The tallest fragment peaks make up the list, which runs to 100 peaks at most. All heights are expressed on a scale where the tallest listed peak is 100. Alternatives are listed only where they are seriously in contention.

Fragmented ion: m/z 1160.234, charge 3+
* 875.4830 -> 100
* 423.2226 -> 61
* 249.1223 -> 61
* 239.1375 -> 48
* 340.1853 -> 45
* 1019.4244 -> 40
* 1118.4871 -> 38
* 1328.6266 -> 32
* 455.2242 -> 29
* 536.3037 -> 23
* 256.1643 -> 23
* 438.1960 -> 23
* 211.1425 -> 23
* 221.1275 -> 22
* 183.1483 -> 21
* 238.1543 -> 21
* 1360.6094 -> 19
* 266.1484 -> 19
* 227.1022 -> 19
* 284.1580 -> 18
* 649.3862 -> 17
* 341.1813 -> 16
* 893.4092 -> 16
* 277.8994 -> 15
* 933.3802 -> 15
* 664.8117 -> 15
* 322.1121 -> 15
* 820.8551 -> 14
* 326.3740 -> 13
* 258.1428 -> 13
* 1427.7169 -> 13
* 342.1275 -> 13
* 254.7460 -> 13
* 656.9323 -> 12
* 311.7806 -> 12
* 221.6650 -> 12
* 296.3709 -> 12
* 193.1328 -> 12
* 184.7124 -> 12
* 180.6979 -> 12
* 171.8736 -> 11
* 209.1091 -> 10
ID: (+42.01)-QLGNPIVSTSIRDEDDVIEYTTDPELIFEK (40%)
Peak annotations: 256.1643 [a2], 258.1428 [y2-H2O], 266.1484 [b2-H2O], 284.1580 [b2], 340.1853 [internal PEL], 341.1813 [b3], 342.1275 [internal DPE], 423.2226 [y3], 438.1960 [b4-NH3], 455.2242 [b4], 536.3037 [y4], 649.3862 [y5], 875.4830 [y7]

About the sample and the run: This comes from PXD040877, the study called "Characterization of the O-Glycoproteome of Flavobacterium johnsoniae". The sample derives from Flavobacterium johnsoniae UW101. Sample details: strain: UW101; material: soluble fraction; extract: SDS-PAGE gel bands, trypsin digest. Digestion protease: trypsin. Measured on Orbitrap Fusion Lumos.